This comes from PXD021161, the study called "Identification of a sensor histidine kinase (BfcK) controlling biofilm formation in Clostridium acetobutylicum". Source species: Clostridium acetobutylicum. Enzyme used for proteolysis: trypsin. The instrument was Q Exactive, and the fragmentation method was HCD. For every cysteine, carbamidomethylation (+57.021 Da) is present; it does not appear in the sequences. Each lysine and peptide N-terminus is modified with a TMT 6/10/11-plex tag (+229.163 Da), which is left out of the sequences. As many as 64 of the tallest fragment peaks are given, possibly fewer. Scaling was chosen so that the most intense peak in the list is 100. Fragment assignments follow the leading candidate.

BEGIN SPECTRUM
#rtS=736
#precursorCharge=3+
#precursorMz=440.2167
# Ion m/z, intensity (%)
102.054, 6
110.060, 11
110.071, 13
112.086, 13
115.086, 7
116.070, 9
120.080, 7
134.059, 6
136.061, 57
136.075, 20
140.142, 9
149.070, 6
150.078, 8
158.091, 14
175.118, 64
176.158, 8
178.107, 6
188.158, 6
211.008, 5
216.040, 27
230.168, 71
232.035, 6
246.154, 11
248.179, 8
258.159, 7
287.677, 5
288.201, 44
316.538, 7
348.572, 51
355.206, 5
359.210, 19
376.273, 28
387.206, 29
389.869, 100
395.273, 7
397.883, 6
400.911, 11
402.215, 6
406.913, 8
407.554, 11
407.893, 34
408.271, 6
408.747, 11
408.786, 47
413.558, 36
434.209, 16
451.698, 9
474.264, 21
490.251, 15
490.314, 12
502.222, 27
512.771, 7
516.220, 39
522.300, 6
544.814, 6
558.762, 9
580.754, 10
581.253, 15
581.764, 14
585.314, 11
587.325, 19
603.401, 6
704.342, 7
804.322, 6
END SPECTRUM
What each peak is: Imm-E (102.054), Imm-R-NH3 (112.086), Imm-Y (136.075), y1-NH3+ (158.091), y1+ (175.118), Imm-Y(ph) (216.040), intact tag (230.168), b2++ (258.159), y2+ (288.201), b1+ (359.210), precursor-H3PO4+++ (407.554), precursor-H2O+++ (434.209), b5++ (451.698), y4+ (474.264), b6++ (516.220), b3-NH3+ (585.314), y6+ (804.322)
Best match: ERSY[Phospho]GELR [near certain]
PTMs: phosphorylation on Y4
Elemental formula: C50[13C]4H89N15[15N]O20P
Monoisotopic mass: 1317.6281 Da
Bonds covered: 6 of 7
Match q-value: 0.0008
From protein: 18 kDa heat shock protein (hsp18, Q03928)
Species: Clostridium acetobutylicum
Neutral mass: 1317.628 Da